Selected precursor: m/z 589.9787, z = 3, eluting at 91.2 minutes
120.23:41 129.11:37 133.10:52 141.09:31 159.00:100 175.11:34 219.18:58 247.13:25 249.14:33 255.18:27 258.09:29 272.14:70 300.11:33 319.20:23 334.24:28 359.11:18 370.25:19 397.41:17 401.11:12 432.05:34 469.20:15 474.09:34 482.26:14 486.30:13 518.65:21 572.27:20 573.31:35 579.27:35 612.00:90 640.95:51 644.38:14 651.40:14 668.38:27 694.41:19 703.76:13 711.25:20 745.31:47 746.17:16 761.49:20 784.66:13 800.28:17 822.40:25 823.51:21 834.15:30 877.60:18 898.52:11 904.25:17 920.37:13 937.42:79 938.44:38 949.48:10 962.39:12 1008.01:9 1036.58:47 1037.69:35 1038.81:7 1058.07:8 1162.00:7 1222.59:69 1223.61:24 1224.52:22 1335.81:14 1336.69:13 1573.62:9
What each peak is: y1 (175.11), y3 (319.20), y4 (432.05), y5 (579.27), y6 (694.41), y7 (822.40), y8 (937.42), y8(2+) (469.20), y9 (1036.58), y9(2+) (518.65), y10 (1222.59), y10(2+) (612.00), y11 (1335.81), y11(2+) (668.38), y12(2+) (761.49), b2 (247.13), b7(2+) (474.09), y8-NH3 (920.37), a2 (219.18), immonium F (120.23), immonium W (159.00), y8 iso1 (938.44), y9 iso1 (1037.69), y10 iso1 (1223.61)
Best candidate: VFWIWVDKDFIGSR
Reliability: secure
Mods: none
Chemical formula: C87H122N20O20
Monoisotopic mass: 1766.9144 Da
Explained intensity: 51%
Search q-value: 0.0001
Observed mass: 1766.914 Da

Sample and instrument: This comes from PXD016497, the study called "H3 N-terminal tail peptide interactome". Sample from Xenopus laevis. Conditions of this sample: material: egg extract; extract: biotinylated H3.3 N-terminal tail peptide pull-down, streptavidin beads. Digestion of the proteins employed trypsin. Instrument: Orbitrap Fusion (fragmentation by HCD). Fragments were measured at unit resolution, so match them within 0.5 m/z.